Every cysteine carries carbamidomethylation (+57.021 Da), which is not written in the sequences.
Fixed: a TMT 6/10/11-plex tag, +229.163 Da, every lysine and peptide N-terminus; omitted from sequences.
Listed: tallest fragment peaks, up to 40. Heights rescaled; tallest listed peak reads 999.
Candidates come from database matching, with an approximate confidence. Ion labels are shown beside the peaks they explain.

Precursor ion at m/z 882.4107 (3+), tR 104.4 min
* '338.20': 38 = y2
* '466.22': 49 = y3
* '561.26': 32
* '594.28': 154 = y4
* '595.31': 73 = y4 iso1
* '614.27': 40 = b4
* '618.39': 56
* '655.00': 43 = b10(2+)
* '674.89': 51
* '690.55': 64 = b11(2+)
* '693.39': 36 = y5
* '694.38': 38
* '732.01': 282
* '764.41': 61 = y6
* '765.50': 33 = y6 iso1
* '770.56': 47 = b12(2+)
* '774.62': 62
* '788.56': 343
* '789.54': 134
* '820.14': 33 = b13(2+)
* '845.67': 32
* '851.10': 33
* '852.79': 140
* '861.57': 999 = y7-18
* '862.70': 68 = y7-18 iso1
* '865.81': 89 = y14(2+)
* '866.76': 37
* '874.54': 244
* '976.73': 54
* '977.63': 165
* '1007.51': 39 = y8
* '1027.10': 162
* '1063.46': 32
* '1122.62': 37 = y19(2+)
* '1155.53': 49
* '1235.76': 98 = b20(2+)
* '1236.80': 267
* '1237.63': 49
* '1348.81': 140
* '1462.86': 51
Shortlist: {"DGVLTEAM[+15.9949]MDACVQDAVQQYR": "45%", "DGVLTEAMM[+15.9949]DACVQDAVQQYR": "45%"}
The site of the modification is ambiguous.
Source protein: ATPase family AAA domain-containing protein 3B (ATAD3B, Q5T9A4)
Protein positions: 546-566
Measured neutral mass: 2644.210 Da

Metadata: Sample species: Homo sapiens. Experimental condition: fraction: 18. The digest was prepared with trypsin. Peptides were fragmented with CID and the spectra were recorded on Orbitrap Fusion Lumos. Fragments were measured at unit resolution, so match them within 0.5 m/z.